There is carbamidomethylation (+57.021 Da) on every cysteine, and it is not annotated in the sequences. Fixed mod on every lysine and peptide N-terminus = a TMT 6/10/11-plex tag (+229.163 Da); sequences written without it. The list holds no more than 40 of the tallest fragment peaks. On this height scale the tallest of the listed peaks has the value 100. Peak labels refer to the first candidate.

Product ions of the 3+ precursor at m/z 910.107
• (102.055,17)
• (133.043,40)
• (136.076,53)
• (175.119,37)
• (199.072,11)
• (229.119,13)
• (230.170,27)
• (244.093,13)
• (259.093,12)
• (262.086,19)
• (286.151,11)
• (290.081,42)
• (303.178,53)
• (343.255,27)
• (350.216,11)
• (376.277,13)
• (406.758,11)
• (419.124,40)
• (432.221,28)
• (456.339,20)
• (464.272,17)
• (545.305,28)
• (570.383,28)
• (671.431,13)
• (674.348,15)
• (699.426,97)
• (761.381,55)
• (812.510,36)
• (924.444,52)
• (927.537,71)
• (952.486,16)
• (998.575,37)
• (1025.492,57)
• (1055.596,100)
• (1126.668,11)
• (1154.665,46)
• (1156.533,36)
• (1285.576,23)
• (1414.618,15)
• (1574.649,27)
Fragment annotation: y1 +R 175.119, y2 +Q 303.178, y3 +E 432.221, y4 +I 545.305, y5 +E 674.348, y6 +S 761.381, y7 +Y 924.444, y8 +T 1025.492, y9 +M 1156.533, y10 +E 1285.576, y11 +E 1414.618, y12 +C 1574.649, b1 +I 343.255, b2 +L 456.339, b3 +N 570.383, b4 +E 699.426, b5 +I 812.510, b6 +D 927.537, b7 +A 998.575, b8 +G 1055.596, b9 +V 1154.665, y2-NH3 286.151, a4 671.431, a9 1126.668, ID internal 229.119, NE internal 244.093, EE internal 259.093, CE-CO internal 262.086, CE internal 290.081, CEE internal 419.124, immonium E 102.055, immonium C(cam) 133.043, immonium Y 136.076, cleaved tag 230.170
Possible identities:
1) ILNEIDAGVCEEMTYSEIEQR: very strong
PTMs: only the fixed ones
Formula: C112[13C]4H187N28[15N]O42S2
Theoretical neutral mass: 2727.2934 Da
Explained intensity: 94%
Bonds covered: 20 of 20
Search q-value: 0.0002
Taxon: Rattus norvegicus
Observed mass: 2727.299 Da

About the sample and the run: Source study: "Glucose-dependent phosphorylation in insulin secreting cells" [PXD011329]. Source species: Rattus norvegicus. Conditions of this sample: strain: INS-1E; material: cell lysate; medium: Krebs-Ringer bicarbonate HEPES buffer; extract: TiO2 phosphopeptide-enriched; multiplexed conditions: high glucose 16.7 mM and low glucose 2.5 mM at 5, 30 and 60 min. Cleavage enzyme: trypsin. What were the spectra measured on? LTQ Orbitrap Elite.